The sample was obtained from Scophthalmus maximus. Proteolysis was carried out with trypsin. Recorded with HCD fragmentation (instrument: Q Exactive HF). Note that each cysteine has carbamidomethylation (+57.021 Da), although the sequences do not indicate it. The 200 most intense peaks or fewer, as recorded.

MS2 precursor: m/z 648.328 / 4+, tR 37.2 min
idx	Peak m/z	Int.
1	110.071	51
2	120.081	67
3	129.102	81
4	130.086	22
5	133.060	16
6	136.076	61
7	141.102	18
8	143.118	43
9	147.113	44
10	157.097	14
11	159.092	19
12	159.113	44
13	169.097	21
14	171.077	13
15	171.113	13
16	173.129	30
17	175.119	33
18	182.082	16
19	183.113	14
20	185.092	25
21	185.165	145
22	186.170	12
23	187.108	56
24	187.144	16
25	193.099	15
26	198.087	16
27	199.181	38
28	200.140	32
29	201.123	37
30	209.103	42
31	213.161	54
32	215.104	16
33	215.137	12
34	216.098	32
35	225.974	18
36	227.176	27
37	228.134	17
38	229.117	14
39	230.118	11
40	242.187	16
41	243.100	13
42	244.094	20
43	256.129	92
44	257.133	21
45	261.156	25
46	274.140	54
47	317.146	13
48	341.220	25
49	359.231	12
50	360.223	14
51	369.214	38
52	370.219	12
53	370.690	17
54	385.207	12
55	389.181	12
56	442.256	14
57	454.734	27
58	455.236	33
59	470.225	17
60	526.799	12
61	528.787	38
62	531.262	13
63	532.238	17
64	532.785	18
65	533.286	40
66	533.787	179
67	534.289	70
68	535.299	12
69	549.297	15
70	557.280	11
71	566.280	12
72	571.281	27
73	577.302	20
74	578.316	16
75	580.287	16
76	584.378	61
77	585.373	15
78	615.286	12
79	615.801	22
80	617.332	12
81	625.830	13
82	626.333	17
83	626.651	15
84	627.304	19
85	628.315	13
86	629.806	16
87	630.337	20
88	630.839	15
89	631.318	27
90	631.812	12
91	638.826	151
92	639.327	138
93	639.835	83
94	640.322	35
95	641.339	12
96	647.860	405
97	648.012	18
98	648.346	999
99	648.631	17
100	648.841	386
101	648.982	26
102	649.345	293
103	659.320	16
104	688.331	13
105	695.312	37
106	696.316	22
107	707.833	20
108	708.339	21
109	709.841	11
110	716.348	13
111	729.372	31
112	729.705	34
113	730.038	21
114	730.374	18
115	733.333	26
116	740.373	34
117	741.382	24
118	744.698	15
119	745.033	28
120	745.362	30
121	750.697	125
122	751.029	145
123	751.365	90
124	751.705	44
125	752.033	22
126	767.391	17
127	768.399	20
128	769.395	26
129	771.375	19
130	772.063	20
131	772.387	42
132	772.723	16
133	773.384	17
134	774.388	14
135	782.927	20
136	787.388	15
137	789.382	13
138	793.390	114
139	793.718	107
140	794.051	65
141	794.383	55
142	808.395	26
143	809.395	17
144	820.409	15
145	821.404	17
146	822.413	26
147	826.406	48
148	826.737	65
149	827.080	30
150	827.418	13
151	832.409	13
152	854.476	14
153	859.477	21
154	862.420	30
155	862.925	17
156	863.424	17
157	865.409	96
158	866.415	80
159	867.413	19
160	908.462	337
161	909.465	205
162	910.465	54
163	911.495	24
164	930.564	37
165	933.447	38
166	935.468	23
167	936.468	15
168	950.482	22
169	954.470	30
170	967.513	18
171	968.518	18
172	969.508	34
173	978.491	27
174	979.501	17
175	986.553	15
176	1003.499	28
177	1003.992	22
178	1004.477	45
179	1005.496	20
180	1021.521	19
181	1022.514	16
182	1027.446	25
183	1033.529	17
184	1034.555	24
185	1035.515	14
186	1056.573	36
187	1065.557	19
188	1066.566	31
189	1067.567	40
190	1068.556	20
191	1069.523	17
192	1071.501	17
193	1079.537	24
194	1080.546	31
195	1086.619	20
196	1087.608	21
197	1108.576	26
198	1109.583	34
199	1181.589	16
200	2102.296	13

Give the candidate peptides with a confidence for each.
IVGAPM[Oxidation]HDLLLWSHATVTTCHSK
Match confidence: 0.99

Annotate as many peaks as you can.
147.11 is y1 | 733.33 is y6 | 832.41 is y7 | 933.45 is y8 | 1004.48 is y9 | 571.28 is y10^2 | 707.83 is y12^2 | 1003.50 is y17^2 | 750.70 is y19^3 | 793.39 is y21^3 | 826.41 is y22^3 | 213.16 is b2 | 341.22 is b4 | 950.48 is b9 | 129.10 is y1-H2O | 130.09 is y1-NH3 | 1021.52 is b19-H2O^2 | 185.17 is a2 | 242.19 is a3 | 228.13 is internal VGA | 110.07 is immonium H | 159.09 is immonium W | 186.17 is a2 isotope | 708.34 is y12^2 isotope | 751.03 is y19^3 isotope | 751.37 is y19^3 2nd isotope | 751.71 is y19^3 3rd isotope | 793.72 is y21^3 isotope | 794.05 is y21^3 2nd isotope | 794.38 is y21^3 3rd isotope | 826.74 is y22^3 isotope | 1003.99 is y17^2 isotope

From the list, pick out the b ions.
b2, b4 and b9.

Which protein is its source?
C-1-tetrahydrofolate synthase, cytoplasmic (F2P81_003666, A0A6A4TJ41), residues 175 to 197; the same sequence is also encoded elsewhere (other genes: 1).

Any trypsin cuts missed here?
No, none.

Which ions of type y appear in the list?
y1, y6, y7, y8, y9, y10, y12, y17, y19, y21 and y22.